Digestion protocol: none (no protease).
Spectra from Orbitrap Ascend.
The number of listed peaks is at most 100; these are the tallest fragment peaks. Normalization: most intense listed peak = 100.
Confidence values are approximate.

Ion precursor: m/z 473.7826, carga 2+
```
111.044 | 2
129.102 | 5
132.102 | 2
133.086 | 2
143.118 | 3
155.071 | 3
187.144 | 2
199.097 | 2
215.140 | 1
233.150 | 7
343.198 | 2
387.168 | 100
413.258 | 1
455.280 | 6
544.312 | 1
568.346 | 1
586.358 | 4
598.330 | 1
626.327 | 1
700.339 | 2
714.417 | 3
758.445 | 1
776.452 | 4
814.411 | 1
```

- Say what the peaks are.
  132.102 → y1
143.118 → a2
215.140 → y2-H2O
233.150 → y2
343.198 → y3-H2O
568.346 → b6-H2O
586.358 → b6
714.417 → b7
758.445 → y7-H2O
776.452 → y7

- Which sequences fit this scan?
  AVKSTVQTI
Estimated confidence: very high

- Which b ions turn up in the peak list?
  b6 and b7.